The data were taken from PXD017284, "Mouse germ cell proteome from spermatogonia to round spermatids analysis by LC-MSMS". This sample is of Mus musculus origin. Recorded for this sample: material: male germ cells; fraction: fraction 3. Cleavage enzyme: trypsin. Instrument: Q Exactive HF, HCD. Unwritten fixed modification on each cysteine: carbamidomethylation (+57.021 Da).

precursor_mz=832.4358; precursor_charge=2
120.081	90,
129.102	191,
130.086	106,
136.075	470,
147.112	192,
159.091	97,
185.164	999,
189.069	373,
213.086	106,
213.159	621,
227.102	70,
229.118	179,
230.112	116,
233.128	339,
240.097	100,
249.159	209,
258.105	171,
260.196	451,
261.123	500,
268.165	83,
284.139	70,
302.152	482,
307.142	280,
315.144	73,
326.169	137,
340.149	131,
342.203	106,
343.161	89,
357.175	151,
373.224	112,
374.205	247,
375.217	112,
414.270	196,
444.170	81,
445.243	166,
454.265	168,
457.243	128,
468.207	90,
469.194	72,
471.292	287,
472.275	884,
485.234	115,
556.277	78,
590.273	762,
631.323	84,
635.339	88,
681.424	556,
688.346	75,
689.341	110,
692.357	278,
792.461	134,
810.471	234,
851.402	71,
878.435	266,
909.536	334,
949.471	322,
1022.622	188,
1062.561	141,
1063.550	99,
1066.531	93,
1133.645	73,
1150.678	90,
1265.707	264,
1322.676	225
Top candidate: IVEPYIAWGYPN(+0.98)LK, probability 99%
Modified residues: deamidation on N12 | Theoretical neutral mass: 1662.8657 Da | Mass error: -5.2 ppm | Intensity explained: 46% | Bonds covered: 11 of 13 | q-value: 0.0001 | Organism: Mus musculus | Measured neutral mass: 1662.857 Da
Explained peaks:
| m/z | ion |
|---|---|
| 129.102 | y1-H2O |
| 130.086 | y1-NH3 |
| 136.075 | imm Y |
| 147.112 | y1 |
| 159.091 | imm W |
| 185.164 | a2 |
| 213.159 | b2 |
| 260.196 | y2 |
| 315.144 | internal-AWG |
| 326.169 | internal-VEP |
| 342.203 | b3 |
| 374.205 | internal-PYI |
| 375.217 | y3 |
| 445.243 | internal-PYIA |
| 454.265 | y4-H2O |
| 472.275 | y4 |
| 631.323 | internal-PYIAW |
| 635.339 | y5 |
| 688.346 | internal-PYIAWG |
| 692.357 | y6 |
| 878.435 | y7 |
| 949.471 | y8 |
| 1062.561 | y9 |
| 1322.676 | y11 |